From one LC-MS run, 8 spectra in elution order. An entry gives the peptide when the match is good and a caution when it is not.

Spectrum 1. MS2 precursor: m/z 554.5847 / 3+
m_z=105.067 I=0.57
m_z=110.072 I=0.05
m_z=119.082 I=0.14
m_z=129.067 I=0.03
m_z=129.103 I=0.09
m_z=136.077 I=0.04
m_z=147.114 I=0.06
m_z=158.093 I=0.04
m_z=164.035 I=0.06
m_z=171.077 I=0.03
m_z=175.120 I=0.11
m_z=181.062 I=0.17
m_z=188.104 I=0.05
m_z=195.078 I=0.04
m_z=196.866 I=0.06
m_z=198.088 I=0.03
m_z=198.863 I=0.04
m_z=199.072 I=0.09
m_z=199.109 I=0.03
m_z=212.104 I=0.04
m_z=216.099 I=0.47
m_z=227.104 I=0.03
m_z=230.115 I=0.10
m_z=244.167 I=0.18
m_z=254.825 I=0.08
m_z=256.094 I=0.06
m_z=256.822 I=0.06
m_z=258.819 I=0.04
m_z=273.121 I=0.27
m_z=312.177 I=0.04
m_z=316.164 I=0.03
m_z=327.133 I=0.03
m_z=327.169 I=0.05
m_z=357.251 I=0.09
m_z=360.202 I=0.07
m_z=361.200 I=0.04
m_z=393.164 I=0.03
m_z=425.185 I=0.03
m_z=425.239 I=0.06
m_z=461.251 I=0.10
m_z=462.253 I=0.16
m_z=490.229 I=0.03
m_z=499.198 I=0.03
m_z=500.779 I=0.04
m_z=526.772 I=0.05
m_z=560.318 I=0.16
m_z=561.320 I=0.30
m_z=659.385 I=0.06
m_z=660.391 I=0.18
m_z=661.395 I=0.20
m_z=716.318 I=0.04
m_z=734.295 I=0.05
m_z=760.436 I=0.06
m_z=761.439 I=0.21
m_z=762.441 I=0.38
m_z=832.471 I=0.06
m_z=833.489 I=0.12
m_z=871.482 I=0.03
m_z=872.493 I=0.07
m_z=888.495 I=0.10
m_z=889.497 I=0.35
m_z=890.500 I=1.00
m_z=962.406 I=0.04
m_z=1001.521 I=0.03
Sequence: TQPEDKEVEDEEGR selected as M+1
Estimated confidence: tentative
Precursor neutral mass: 1660.732 Da (M+1 peak)
Interpreted peaks: 175.120 is y1; 490.229 is y4; 734.295 is y6; 962.406 is y8; 716.318 is y12^2+; 230.115 is b2; 327.169 is b3; 158.093 is y1-NH3; 212.104 is b2-H2O

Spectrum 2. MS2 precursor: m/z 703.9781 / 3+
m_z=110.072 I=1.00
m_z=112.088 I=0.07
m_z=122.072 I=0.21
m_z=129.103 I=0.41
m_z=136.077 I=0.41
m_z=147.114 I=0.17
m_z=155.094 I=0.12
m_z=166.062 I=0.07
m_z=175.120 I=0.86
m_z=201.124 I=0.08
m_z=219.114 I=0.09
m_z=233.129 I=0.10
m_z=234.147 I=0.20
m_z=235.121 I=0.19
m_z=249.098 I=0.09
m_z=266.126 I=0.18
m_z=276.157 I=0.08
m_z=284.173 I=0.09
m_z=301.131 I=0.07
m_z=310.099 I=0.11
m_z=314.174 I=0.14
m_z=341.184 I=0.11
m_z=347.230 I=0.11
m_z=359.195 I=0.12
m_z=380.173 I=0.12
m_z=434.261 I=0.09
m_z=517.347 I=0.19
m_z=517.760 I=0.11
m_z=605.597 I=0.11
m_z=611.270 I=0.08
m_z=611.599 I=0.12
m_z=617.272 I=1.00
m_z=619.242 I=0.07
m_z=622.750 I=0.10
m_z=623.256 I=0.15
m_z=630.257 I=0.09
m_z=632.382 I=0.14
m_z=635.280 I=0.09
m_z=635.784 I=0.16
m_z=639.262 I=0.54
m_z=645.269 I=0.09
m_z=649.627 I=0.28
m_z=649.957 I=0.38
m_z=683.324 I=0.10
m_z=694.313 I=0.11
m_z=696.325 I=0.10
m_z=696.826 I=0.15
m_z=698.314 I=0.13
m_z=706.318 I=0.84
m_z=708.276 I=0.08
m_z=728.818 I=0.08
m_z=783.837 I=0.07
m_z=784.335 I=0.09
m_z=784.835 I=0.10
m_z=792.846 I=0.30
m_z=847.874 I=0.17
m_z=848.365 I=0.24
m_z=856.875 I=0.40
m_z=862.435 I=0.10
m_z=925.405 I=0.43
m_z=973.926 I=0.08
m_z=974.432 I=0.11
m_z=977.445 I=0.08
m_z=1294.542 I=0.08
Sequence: YPHQQGEAAEDDDDTLKR and a sodium ion in place of a proton (+21.982 Da), position not fixed by the fragments
Estimated confidence: fairly confident
Precursor neutral mass: 2108.912 Da
Interpreted peaks: 175.120 is y1; 517.347 is y4; 632.382 is y5; 862.435 is y7; 635.784 is y11^2+; 728.818 is y13^2+; 792.846 is y14^2+; 856.875 is y15^2+; 925.405 is y16^2+; 617.272 is y16^3+; 973.926 is y17^2+; 649.627 is y17^3+; 783.837 is y14-H2O^2+; 784.335 is y14-NH3^2+; 847.874 is y15-H2O^2+; 848.365 is y15-NH3^2+; 380.173 is b3-H2O; 233.129 is a2; 110.072 is imm. H; 112.088 is imm. R-NH3; 136.077 is imm. Y; 649.957 is y17^3+ 13C; 784.835 is y14-NH3^2+ 13C; 974.432 is y17^2+ 13C

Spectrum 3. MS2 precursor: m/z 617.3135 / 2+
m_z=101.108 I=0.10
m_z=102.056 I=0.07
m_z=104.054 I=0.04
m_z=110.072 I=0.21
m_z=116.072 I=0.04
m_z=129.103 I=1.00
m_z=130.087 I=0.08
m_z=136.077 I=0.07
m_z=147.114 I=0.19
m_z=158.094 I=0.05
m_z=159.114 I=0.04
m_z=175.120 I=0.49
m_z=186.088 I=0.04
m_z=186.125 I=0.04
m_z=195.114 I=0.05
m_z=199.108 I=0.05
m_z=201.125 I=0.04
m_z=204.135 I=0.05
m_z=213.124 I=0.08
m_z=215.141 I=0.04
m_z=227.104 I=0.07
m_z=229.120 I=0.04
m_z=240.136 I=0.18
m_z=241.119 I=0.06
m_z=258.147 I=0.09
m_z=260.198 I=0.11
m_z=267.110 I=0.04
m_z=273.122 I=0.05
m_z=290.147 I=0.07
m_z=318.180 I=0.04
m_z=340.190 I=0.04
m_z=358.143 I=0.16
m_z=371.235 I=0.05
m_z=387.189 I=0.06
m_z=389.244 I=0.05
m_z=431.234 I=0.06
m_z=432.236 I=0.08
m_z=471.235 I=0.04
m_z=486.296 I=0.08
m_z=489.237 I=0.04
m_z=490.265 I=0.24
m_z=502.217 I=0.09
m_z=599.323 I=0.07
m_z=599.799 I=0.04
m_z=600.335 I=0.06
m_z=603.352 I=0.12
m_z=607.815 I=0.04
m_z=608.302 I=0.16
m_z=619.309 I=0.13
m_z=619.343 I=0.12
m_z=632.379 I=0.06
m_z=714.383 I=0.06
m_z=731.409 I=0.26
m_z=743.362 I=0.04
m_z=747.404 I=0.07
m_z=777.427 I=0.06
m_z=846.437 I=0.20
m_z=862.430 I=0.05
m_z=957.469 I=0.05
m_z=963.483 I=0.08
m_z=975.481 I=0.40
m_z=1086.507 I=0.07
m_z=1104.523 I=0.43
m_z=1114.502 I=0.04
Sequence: KEEDQLSIDR selected as M+1
Estimated confidence: confident
Modified residues: none | Elemental formula: C50H85N15O21 | Precursor neutral mass: 1232.612 Da (M+1 peak) | Order taken from the database: S7-I8
Interpreted peaks: 175.120 is y1; 290.147 is y2; 490.265 is y4; 603.352 is y5; 731.409 is y6; 846.437 is y7; 975.481 is y8; 1104.523 is y9; 258.147 is b2; 387.189 is b3; 502.217 is b4; 743.362 is b6; 158.094 is y1-NH3; 273.122 is y2-NH3; 714.383 is y6-NH3; 957.469 is y8-H2O; 1086.507 is y9-H2O; 240.136 is b2-H2O; 241.119 is b2-NH3; 101.108 is a1; 608.302 is p-NH3^2+; 201.125 is LS internal; 229.120 is ID internal; 102.056 is imm. E

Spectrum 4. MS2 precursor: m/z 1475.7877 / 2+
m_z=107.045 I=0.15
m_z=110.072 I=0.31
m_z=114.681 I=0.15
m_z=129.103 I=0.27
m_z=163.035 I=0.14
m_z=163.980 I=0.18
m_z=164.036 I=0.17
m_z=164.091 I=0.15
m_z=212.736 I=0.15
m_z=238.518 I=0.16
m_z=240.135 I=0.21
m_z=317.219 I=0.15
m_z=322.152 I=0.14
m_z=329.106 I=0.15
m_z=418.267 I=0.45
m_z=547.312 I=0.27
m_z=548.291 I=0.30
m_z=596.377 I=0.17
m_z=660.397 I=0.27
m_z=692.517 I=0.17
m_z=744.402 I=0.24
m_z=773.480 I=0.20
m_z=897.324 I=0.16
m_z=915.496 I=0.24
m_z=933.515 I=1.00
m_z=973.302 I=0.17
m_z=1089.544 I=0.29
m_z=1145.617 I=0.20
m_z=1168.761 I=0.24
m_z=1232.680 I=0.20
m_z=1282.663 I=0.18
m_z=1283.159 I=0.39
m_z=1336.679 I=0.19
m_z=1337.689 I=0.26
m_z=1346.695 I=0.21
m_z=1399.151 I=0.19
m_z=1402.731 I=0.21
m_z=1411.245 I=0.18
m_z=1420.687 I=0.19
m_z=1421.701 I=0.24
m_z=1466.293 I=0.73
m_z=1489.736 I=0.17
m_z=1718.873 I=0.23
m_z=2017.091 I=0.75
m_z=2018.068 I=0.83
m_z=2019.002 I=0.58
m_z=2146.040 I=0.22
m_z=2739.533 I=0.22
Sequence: EKKPIHAEPPSFVEQ[Deamidated]STAAEILETGIK
Estimated confidence: fairly confident
Modified residues: deamidation on Q15 | Elemental formula: C132H212N32O44 | Precursor neutral mass: 2949.561 Da | Order taken from the database: P4-I5, H6-E8, P9-Q15, S16-E20, G25-I26
Interpreted peaks: 317.219 is y3; 418.267 is y4; 547.312 is y5; 660.397 is y6; 773.480 is y7; 1232.680 is y12; 2018.068 is y19; 1283.159 is y24^2+; 1411.245 is y26^2+; 596.377 is b5; 933.515 is b8; 1718.873 is b15; 1089.544 is b20^2+; 1402.731 is b26^2+; 129.103 is y1-H2O; 240.135 is b2-H2O; 915.496 is b8-H2O; 1337.689 is b25-NH3^2+; 110.072 is imm. H

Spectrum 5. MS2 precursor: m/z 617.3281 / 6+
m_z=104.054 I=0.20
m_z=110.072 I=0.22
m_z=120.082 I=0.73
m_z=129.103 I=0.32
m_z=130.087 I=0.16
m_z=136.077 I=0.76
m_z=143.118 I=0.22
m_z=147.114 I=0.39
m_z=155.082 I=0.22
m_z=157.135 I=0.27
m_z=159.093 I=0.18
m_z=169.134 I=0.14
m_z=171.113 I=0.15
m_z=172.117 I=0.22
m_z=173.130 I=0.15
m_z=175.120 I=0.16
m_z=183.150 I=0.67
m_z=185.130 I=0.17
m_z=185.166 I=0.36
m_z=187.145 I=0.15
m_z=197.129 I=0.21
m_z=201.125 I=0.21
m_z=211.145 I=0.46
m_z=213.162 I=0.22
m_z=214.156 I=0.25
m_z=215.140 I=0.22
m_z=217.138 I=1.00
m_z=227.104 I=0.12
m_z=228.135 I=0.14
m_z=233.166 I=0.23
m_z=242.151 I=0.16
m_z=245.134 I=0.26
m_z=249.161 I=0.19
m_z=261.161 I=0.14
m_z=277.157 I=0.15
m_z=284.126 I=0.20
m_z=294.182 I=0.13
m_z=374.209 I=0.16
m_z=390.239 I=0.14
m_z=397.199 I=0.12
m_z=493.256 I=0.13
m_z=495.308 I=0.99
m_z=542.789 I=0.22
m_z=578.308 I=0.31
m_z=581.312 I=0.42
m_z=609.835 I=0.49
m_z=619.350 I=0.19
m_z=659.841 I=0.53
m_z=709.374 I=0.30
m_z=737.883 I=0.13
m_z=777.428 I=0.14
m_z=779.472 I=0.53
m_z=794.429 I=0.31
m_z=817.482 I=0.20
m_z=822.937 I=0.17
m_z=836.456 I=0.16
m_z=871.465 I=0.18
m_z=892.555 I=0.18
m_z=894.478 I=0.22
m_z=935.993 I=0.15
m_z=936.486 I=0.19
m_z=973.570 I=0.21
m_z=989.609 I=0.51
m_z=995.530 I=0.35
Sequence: VLYLGAASGTSVSHVADVVGPEGLVYAVEFSHRPGR selected as M+2
Estimated confidence: fairly confident
Modified residues: none | Elemental formula: C166H258N46O50 | Precursor neutral mass: 3697.925 Da (M+2 peak) | Order taken from the database: V1-L2, Y3-V19, G20-E22, G23-L24, E29-G35
Interpreted peaks: 175.120 is y1; 493.256 is y8^2+; 542.789 is y9^2+; 578.308 is y10^2+; 659.841 is y11^2+; 709.374 is y12^2+; 794.429 is y14^2+; 935.993 is y17^2+; 213.162 is b2; 185.166 is a2; 242.151 is LGA internal; 284.126 is GPE internal; 390.239 is LYL internal; 110.072 is imm. H; 120.082 is imm. F; 136.077 is imm. Y; 936.486 is y17^2+ 13C

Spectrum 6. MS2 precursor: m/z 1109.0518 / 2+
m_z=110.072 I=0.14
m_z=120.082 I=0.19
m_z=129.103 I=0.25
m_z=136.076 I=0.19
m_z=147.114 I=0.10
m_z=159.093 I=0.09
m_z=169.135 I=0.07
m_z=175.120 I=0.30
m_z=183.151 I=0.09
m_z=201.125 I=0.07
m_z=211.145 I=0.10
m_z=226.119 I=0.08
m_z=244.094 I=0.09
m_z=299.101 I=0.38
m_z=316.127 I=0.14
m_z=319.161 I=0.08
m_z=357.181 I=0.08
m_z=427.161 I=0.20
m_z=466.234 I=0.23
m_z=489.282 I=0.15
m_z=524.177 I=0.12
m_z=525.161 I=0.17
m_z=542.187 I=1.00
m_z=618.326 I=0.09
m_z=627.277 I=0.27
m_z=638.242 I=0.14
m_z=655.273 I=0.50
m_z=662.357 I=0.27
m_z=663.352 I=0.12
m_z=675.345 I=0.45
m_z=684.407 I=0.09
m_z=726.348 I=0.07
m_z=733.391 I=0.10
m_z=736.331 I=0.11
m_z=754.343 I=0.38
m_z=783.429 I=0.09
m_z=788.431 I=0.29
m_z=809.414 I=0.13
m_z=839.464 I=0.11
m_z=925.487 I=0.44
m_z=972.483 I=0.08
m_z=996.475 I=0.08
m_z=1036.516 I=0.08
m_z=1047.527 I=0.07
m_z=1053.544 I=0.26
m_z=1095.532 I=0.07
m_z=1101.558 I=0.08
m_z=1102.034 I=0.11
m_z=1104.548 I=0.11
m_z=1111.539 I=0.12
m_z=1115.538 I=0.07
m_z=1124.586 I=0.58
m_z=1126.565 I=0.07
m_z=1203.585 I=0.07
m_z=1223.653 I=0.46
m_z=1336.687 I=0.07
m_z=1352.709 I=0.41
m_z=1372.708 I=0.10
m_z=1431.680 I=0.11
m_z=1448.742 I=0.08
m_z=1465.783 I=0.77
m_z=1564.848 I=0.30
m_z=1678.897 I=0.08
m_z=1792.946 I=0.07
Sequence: ANKDDSVNGIMVYFPVFGDK selected as M+1
Estimated confidence: leaning
Precursor neutral mass: 2216.089 Da (M+1 peak)
Interpreted peaks: 147.114 is y1; 319.161 is y3; 466.234 is y4; 662.357 is y6; 809.414 is y7; 972.483 is y8; 1372.708 is y12; 129.103 is y1-H2O; 1053.544 is y9-H2O; 996.475 is b10-H2O; 120.082 is imm. F; 136.076 is imm. Y

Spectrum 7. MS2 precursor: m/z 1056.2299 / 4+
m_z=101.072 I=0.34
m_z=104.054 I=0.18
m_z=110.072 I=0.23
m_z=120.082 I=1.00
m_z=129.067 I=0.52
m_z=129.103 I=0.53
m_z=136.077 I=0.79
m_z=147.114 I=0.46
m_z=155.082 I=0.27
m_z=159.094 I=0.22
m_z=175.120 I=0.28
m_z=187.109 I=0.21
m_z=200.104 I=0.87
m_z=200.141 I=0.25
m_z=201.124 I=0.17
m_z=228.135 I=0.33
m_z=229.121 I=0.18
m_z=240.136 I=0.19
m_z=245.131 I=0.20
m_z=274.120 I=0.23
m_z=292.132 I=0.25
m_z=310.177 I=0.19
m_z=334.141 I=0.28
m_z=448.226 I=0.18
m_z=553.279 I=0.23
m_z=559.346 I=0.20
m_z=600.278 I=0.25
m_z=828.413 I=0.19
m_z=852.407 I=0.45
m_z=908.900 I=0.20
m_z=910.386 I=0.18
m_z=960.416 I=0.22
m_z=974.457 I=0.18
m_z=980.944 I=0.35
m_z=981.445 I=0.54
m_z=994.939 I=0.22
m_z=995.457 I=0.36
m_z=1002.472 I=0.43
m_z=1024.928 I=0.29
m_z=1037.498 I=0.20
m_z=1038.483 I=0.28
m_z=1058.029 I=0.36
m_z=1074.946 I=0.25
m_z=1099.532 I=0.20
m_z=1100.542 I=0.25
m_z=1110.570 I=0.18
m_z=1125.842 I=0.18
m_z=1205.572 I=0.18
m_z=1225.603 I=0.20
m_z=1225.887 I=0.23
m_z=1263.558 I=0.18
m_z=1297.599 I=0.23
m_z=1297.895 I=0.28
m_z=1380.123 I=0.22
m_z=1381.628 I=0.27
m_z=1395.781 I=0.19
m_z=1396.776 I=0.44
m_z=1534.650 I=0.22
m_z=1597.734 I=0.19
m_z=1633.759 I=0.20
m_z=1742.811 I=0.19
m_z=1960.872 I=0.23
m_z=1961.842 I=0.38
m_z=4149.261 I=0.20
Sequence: GAAMGC[Carbamidomethyl]SNPHPHGQAWC[Carbamidomethyl]LDVIPTEVKDELDNMSEYYK selected as M+2
Estimated confidence: tentative
Not ruled out: GAAMGC[Carbamidomethyl]SN[Deamidated]PHPHGQAWC[Carbamidomethyl]LDVIPTEVKDELDNMSEYYK selected as M+1 (doubtful)
Precursor neutral mass: 4220.890 Da (M+2 peak)
Interpreted peaks under the best match: 147.114 is y1; 310.177 is y2; 1534.650 is y12; 1633.759 is y13; 1960.872 is y16; 980.944 is y16^2+; 1037.498 is y17^2+; 129.067 is b2; 200.104 is b3; 129.103 is y1-H2O; 101.072 is a2; 104.054 is imm. M; 110.072 is imm. H; 136.077 is imm. Y; 159.094 is imm. W; 981.445 is y16^2+ 13C

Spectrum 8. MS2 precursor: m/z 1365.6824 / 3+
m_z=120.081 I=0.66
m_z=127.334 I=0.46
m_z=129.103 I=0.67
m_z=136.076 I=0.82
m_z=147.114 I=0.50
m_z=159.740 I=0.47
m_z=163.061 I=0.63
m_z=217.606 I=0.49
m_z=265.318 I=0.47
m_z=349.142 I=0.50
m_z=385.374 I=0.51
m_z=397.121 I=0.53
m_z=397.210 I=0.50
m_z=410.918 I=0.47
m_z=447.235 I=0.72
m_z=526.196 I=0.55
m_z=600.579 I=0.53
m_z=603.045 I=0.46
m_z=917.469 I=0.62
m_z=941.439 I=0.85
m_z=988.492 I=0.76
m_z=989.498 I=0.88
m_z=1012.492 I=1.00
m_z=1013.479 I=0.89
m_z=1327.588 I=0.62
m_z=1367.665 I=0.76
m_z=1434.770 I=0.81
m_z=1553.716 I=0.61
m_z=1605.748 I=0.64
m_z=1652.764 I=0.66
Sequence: NLYHADQVAPLLVYLGSEEVEVTGETFEAGGGWIGNTR selected as M+3
Estimated confidence: tentative
Precursor neutral mass: 4094.025 Da (M+3 peak)
Interpreted peaks: 447.235 is y4; 917.469 is y9; 988.492 is y10; 1652.764 is y16; 941.439 is b8; 1012.492 is b9; 1434.770 is b13; 120.081 is imm. F; 136.076 is imm. Y; 989.498 is y10 13C

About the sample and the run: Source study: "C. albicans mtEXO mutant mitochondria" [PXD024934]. Taxon: Candida albicans. Sample details: material: isolated mitochondria; extract: FASP trypsin digest. Cleaved with trypsin. The mass spectrometer used was LTQ Orbitrap Elite, with HCD as the fragmentation method.